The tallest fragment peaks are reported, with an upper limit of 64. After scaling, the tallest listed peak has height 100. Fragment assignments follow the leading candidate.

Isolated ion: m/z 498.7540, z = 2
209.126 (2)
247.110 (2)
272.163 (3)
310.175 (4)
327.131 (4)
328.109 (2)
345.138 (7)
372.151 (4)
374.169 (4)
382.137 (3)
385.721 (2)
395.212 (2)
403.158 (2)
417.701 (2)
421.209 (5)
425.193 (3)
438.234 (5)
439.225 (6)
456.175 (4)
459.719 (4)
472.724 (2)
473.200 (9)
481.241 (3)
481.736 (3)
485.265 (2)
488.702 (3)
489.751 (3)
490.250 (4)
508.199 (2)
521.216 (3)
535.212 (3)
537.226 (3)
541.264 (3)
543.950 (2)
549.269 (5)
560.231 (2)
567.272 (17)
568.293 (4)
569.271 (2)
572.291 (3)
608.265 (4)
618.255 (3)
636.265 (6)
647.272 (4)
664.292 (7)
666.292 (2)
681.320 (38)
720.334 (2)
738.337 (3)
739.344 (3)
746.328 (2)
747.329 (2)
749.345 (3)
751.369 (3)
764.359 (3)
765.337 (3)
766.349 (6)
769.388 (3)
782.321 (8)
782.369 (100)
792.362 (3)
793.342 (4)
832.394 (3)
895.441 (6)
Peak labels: 310.175 = y2; 327.131 = int. TNE-H2O; 345.138 = int. TNE; 372.151 = int. NEQ; 421.209 = y3-NH3; 438.234 = y3; 439.225 = y7-H2O^2+; 473.200 = int. TNEQ; 489.751 = parent-H2O^2+; 490.250 = parent-H2O^2+ M+1; 535.212 = int. NEQY; 541.264 = b5-H2O; 549.269 = y4-H2O; 567.272 = y4; 664.292 = y5-NH3; 681.320 = y5; 764.359 = y6-H2O; 765.337 = y6-NH3; 782.369 = y6; 832.394 = b7-H2O; 895.441 = y7
Ranking:
1. TLTNEQYK - confident, 99%
Theoretical neutral mass: 995.4924 Da; Precursor error: +1.1 ppm; Bonds covered: 6 of 7; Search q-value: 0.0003; Measured neutral mass: 995.493 Da

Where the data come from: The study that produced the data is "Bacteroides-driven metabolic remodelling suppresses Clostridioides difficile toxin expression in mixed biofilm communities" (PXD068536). The sample analysed here came from Phocaeicola dorei CL02T00C15. Protease used: trypsin. Spectra from timsTOF Pro.